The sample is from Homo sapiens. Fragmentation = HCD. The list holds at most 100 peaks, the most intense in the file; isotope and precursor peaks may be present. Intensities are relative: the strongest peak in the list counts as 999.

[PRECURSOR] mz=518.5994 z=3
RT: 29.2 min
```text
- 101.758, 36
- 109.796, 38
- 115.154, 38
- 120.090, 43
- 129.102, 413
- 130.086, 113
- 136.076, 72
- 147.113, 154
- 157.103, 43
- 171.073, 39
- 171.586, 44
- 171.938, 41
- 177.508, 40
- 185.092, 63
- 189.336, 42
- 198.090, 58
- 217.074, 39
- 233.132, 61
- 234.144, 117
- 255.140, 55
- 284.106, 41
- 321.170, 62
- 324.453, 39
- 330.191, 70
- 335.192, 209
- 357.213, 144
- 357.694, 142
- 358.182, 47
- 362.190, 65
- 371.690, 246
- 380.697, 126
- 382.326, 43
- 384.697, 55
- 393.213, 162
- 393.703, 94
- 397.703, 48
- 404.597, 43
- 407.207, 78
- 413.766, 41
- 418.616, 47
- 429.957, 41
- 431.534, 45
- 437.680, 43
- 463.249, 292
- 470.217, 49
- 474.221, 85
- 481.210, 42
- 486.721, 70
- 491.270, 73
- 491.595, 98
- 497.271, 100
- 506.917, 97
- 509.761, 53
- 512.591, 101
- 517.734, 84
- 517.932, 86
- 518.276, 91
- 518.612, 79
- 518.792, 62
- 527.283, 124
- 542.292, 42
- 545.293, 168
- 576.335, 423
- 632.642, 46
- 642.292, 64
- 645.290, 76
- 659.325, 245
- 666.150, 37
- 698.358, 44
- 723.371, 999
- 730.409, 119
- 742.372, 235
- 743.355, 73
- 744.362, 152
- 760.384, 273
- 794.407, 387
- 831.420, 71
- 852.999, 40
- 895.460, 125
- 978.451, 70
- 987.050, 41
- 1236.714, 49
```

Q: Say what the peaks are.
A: y1 = 147.113; y2 = 234.144; y3 = 335.192; y4 = 463.249; y5 = 576.335; y6 = 723.371; y6^2 = 362.190; y7 = 794.407; y7^2 = 397.703; y8 = 895.460; b3 = 357.213; b5 = 545.293; b7 = 760.384; b7^2 = 380.697; b8 = 831.420; b9 = 978.451; y1-H2O = 129.102; y1-NH3 = 130.086; y6-CH4SO^2 = 330.191; y7-CH4SO = 730.409; b5-H2O = 527.283; b6-H2O^2 = 321.170; b7-H2O = 742.372; b7-NH3 = 743.355; b7-H2O^2 = 371.690; b8-H2O^2 = 407.207; p-H2O^3 = 512.591

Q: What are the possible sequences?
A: KEVSTNTAM(+15.99)IQTSK
Match probability: 99%

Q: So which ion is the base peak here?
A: For m/z 723.371, the assignment is y6: the last 6 residues (MIQTSK), charge 1+.

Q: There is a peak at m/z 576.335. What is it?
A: At m/z 576.335: y5, corresponding to the last 5 residues (IQTSK), charge 1+.

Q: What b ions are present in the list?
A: b3, b5, b7, b8 and b9.